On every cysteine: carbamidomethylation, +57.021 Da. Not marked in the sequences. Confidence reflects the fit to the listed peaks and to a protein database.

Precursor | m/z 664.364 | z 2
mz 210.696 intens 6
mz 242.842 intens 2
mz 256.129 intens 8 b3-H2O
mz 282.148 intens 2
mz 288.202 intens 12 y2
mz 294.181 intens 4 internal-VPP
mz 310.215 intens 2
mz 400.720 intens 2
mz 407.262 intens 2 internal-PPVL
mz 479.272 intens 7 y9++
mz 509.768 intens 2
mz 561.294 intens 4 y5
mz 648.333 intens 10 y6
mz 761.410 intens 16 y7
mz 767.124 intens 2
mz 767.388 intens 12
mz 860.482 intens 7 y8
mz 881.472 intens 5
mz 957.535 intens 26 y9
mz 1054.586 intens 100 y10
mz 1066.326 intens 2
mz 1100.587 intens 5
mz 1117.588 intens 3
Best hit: SSVPPVLSGSEIR (prob. 0.99)
PTMs: none
Formula: C57H98N16O20
Share of listed intensity explained: 82%
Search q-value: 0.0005
Protein: Alanine--tRNA ligase (alaS, B1XP68)
Measured neutral mass: 1326.713 Da
Order not fixed by the main ion series: S1-V3, G9-E11, I12-R13

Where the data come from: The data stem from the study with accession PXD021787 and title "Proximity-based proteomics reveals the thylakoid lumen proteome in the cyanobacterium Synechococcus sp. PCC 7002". The study covers Synechococcus sp. and Picosynechococcus sp. PCC 7002. Recorded for this sample: strain: PCC 7002; material: cells; medium: A+ medium, 37 °C, continuous light; treatment: biotin-phenol 2.5 mM 30 min then H2O2 10 mM 1 min (APEX2 labelling); extract: streptavidin enrichment of biotinylated proteins, on-bead trypsin digest. Proteins were subjected to digestion with trypsin. These spectra were measured on Q Exactive HF-X. Where isotope peaks gave a fragment's charge, it was converted to its singly charged m/z.